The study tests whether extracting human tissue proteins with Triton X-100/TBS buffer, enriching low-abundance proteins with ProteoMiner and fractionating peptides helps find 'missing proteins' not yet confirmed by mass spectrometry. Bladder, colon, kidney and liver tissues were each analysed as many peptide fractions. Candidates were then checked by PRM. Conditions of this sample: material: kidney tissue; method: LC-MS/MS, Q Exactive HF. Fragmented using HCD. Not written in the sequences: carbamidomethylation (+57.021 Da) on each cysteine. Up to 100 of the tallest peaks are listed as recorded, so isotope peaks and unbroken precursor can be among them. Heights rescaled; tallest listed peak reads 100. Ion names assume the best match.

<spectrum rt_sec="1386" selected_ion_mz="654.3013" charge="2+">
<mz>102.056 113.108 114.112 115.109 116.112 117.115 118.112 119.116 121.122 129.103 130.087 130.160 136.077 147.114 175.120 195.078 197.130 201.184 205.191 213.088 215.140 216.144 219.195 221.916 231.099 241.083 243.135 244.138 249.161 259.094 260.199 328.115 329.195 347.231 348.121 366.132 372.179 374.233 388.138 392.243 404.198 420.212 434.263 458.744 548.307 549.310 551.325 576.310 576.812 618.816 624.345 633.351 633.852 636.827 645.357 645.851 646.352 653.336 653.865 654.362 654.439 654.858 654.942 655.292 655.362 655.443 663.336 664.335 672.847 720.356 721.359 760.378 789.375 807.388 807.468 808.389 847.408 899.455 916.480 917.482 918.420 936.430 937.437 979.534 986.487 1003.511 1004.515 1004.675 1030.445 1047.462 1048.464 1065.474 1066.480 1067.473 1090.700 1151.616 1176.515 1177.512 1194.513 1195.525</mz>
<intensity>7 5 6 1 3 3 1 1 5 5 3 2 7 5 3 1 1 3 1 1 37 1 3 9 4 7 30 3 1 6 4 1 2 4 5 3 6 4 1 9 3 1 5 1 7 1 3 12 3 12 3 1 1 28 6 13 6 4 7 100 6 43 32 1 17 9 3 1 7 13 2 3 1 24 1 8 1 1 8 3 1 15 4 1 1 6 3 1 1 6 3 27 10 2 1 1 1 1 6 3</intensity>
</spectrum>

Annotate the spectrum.
102.056  immonium E
129.103  y1-H2O
130.087  y1-NH3
147.114  y1
215.140  a2
216.144  a2 isotope
231.099  int(EE-CO)
241.083  int(EE-H2O)
243.135  b2
244.138  b2 isotope
259.094  int(EE)
260.199  y2
347.231  y3
372.179  b3
388.138  int(EEE)
404.198  y8 2+
434.263  y4
548.307  y5
549.310  y5 isotope
663.336  y6
664.335  y6 isotope
720.356  y7
721.359  y7 isotope
789.375  y8-H2O
807.388  y8
808.389  y8 isotope
918.420  y9-H2O
936.430  y9
937.437  y9 isotope
1047.462  y10-H2O
1048.464  y10-H2O isotope
1065.474  y10
1066.480  y10 isotope
1176.515  y11-H2O
1177.512  y11-H2O isotope
1194.513  y11
1195.525  y11 isotope

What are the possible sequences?
LEEESGDNSSLK - 99%